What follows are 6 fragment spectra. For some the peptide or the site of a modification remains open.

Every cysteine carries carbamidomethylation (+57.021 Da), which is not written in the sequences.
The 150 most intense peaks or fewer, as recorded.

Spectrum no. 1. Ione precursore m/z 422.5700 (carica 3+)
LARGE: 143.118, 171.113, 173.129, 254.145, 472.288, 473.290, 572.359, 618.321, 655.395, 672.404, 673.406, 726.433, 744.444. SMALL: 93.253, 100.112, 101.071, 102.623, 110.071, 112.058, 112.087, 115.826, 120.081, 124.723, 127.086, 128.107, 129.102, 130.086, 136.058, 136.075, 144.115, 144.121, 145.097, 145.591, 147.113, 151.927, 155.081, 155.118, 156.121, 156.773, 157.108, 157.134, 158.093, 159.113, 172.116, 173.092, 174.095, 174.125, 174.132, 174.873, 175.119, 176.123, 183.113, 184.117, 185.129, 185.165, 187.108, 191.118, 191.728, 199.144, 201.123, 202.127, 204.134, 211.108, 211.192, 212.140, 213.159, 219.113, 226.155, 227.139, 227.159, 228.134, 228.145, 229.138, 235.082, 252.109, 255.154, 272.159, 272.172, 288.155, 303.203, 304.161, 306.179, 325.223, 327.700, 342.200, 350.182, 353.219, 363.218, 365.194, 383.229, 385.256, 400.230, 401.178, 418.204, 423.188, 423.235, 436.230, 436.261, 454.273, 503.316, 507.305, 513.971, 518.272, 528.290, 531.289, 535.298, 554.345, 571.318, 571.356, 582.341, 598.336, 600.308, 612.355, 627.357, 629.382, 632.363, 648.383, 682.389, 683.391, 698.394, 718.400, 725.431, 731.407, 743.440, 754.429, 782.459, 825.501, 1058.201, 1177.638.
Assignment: NHIAVLSLNER
How sure: 90%
Annotation:
175.119 y1
304.161 y2
418.204 y3
531.289 y4
618.321 y5
731.407 y6
252.109 b2
365.194 b3
436.230 b4
535.298 b5
648.383 b6
157.108 y1-H2O
158.093 y1-NH3
401.178 y3-NH3
600.308 y5-H2O
235.082 b2-NH3
518.272 b5-NH3
507.305 a5
110.071 immonium H
112.087 immonium R-NH3
176.123 y1 iso1

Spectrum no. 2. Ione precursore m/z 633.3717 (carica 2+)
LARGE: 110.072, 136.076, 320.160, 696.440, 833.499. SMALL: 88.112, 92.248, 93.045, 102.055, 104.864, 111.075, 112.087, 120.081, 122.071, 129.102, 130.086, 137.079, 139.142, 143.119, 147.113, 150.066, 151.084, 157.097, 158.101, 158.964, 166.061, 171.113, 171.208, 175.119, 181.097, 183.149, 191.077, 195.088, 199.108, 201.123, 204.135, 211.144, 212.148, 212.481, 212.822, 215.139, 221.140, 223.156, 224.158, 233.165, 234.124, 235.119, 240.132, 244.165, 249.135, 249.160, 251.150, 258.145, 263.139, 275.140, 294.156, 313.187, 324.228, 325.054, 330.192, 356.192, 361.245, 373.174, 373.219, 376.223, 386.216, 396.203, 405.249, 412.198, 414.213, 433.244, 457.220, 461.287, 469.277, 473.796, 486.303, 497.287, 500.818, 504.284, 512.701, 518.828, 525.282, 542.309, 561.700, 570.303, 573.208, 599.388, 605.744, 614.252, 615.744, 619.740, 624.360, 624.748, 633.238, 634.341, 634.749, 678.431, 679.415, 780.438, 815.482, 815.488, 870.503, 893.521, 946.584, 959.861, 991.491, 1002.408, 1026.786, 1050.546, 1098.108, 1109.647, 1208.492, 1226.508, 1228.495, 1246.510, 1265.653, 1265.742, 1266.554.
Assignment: GVYIHPIIPTR
How sure: 99%
Annotation:
175.119 y1
373.219 y3
486.303 y4
599.388 y5
696.440 y6
833.499 y7
946.584 y8
473.796 y8²⁺
1109.647 y9
157.097 b2
320.160 b3
433.244 b4
570.303 b5
780.438 b7
893.521 b8
356.192 y3-NH3
469.277 y4-NH3
678.431 y6-H2O
679.415 y6-NH3
815.488 y7-H2O
129.102 a2
405.249 a4
542.309 a5
624.360 precursor-H2O²⁺
1265.742 precursor
171.113 int PT-CO
181.097 int PT-H2O
183.149 int PI-CO
199.108 int PT
211.144 int PI
223.156 int IH-CO
235.119 int HP
251.150 int IH
263.139 int VY
324.228 int PII
376.223 int VYI
414.213 int YIH
461.287 int IHPI
110.072 immonium H
112.087 immonium R-NH3
136.076 immonium Y
111.075 immonium H iso1
137.079 immonium Y iso1
158.101 b2 iso1
212.148 int PI iso1
224.158 int IH-CO iso1

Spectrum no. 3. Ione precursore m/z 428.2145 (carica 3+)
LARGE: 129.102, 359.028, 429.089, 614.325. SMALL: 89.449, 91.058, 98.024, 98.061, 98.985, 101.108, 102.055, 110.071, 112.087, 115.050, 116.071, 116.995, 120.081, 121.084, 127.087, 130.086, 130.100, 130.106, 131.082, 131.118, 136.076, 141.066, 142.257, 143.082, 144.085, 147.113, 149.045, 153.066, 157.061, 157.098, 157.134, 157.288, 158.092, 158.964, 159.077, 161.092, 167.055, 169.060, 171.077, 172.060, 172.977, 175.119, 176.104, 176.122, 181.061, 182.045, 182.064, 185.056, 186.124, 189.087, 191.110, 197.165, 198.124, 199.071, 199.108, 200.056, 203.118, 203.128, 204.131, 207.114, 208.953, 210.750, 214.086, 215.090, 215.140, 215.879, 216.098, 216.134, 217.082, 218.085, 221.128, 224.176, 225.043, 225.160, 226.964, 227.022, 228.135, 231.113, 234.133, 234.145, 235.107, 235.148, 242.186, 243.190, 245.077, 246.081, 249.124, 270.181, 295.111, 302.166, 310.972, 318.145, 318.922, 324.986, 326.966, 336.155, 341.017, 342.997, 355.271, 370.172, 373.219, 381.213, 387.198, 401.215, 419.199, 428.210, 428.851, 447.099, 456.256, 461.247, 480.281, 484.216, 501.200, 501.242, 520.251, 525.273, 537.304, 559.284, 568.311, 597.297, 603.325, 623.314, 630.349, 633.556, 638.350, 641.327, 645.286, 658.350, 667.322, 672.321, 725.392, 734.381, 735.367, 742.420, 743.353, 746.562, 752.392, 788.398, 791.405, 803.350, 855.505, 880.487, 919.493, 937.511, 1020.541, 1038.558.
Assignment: DETGKNTGVFSK
How sure: 90%
Annotation:
147.113 y1
234.145 y2
381.213 y3
191.110 y3²⁺
480.281 y4
537.304 y5
638.350 y6
752.392 y7
880.487 y8
937.511 y9
1038.558 y10
245.077 b2
645.286 b6
803.350 b8
129.102 y1-H2O
130.086 y1-NH3
216.134 y2-H2O
734.381 y7-H2O
735.367 y7-NH3
919.493 y9-H2O
1020.541 y10-H2O
217.082 a2
101.108 immonium K
102.055 immonium E
120.081 immonium F
121.084 immonium F iso1
130.106 y1-H2O iso1
218.085 a2 iso1
235.148 y2 iso1
246.081 b2 iso1

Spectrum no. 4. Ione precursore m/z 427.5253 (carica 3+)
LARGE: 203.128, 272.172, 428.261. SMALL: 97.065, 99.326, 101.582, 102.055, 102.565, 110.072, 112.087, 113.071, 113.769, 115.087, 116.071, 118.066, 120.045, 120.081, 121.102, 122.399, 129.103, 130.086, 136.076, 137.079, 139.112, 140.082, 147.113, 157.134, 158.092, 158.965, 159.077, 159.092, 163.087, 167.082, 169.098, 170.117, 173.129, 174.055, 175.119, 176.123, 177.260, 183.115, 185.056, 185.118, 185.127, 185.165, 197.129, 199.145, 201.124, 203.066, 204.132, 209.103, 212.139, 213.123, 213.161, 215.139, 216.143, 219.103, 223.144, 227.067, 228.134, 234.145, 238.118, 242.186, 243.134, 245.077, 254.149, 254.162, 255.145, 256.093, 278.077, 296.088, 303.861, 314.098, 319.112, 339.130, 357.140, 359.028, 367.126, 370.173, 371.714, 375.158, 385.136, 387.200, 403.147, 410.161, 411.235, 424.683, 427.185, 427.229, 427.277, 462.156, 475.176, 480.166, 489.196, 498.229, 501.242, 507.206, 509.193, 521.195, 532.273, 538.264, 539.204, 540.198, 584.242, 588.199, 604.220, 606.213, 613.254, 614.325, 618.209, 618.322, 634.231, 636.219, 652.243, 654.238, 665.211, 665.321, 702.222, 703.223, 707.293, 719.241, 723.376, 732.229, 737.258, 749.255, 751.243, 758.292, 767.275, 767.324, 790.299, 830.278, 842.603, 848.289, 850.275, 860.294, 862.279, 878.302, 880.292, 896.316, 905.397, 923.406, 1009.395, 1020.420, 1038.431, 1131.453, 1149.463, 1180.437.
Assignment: no peptide assigned

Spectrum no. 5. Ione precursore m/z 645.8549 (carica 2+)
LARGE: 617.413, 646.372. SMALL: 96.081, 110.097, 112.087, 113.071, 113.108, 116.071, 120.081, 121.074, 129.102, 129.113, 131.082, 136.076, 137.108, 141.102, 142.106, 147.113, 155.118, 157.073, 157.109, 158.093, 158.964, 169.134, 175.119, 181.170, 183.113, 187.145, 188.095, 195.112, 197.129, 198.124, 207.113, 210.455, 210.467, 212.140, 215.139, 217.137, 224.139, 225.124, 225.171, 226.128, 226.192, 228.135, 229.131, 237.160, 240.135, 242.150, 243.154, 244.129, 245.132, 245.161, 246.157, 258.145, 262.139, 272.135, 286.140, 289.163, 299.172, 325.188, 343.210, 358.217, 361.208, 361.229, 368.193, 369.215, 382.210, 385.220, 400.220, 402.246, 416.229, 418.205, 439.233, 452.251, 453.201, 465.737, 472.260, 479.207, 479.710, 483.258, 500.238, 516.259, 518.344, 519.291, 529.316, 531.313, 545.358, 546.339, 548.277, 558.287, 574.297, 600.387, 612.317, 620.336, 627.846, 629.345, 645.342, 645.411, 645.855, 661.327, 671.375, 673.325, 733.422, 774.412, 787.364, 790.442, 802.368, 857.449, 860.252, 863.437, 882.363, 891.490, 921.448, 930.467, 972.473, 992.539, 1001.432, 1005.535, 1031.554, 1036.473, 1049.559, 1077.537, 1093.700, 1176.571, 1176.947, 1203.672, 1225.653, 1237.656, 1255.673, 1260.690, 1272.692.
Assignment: (+26)-SKGTTGITGSLSR
How sure: 35%
Annotation:
175.119 y1
519.291 y5
620.336 y6
733.422 y7
790.442 y8
891.490 y9
992.539 y10
1049.559 y11
242.150 b2
299.172 b3
400.220 b4
558.287 b6
671.375 b7
157.109 y1-H2O
158.093 y1-NH3
1031.554 y11-H2O
224.139 b2-H2O
225.124 b2-NH3
382.210 b4-H2O
483.258 b5-H2O
645.855 precursor²⁺
240.135 int GSL-H2O
258.145 int GSL
112.087 immonium R-NH3
129.113 immonium R
226.128 b2-NH3 iso1
243.154 b2 iso1

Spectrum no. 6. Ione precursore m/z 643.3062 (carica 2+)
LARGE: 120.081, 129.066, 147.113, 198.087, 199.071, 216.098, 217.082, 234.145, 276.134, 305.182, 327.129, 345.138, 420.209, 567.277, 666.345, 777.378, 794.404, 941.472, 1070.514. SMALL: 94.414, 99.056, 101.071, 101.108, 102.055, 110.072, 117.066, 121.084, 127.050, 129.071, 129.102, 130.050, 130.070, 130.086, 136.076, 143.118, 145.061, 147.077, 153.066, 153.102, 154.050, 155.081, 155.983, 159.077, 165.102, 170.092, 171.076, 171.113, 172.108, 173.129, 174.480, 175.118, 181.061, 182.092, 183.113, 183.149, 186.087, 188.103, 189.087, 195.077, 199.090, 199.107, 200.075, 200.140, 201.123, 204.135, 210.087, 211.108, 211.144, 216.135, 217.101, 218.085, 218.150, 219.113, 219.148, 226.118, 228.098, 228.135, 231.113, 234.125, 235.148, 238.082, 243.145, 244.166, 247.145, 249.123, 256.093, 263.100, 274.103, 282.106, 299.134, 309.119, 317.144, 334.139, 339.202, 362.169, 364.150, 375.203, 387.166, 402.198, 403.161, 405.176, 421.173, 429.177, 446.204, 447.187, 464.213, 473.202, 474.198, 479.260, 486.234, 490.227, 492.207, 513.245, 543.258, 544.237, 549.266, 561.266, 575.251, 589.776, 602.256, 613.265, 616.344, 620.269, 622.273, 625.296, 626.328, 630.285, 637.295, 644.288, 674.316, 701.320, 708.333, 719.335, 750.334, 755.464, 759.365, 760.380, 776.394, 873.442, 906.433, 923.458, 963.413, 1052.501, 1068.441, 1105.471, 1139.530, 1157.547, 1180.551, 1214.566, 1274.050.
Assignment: AGSEFQVFDASK
How sure: 99%
Annotation:
147.113 y1
234.145 y2
305.182 y3
420.209 y4
567.277 y5
666.345 y6
794.404 y7
941.472 y8
1070.514 y9
1157.547 y10
1214.566 y11
129.066 b2
216.098 b3
345.138 b4
492.207 b5
620.269 b6
719.335 b7
129.102 y1-H2O
130.086 y1-NH3
216.135 y2-H2O
402.198 y4-H2O
549.266 y5-H2O
776.394 y7-H2O
777.378 y7-NH3
923.458 y8-H2O
1052.501 y9-H2O
1139.530 y10-H2O
198.087 b3-H2O
327.129 b4-H2O
474.198 b5-H2O
602.256 b6-H2O
701.320 b7-H2O
963.413 b9-H2O
101.071 a2
188.103 a3
317.144 a4
464.213 a5
117.066 int GS-CO
127.050 int GS-H2O
145.061 int GS
159.077 int AS
189.087 int SE-CO
199.071 int SE-H2O
200.140 int QV-CO
217.082 int SE
219.148 int VF-CO
228.135 int QV
247.145 int VF
256.093 int GSE-H2O
274.103 int GSE
276.134 int FQ
334.139 int FDA
362.169 int VFD
364.150 int SEF
375.203 int FQV
387.166 int EFQ-H2O
405.176 int EFQ
421.173 int GSEF
490.227 int QVFD
101.108 immonium K
102.055 immonium E
120.081 immonium F
121.084 immonium F iso1
199.090 b3-H2O iso1
200.075 int SE-H2O iso1
217.101 b3 iso1
218.085 int SE iso1
235.148 y2 iso1

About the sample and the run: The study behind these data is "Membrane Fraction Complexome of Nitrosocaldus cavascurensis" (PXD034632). Sampled organism(s): Candidatus Nitrosocaldus cavascurensis. The study investigates the subunit composition of the archaeal ammonia monooxygenase (AMO) complex using blue-native PAGE complexome profiling of membrane protein complexes. This dataset covers the thermophilic ammonia-oxidizing archaeon Nitrosocaldus cavascurensis, grown as a bioreactor batch culture; selected gel bands from one membrane preparation were analysed by mass spectrometry. Digestion was done with trypsin. Acquisition instrument: Q Exactive HF. Peaks come from MaxQuant's processed lists, in which most multiply charged fragments are given as 1+.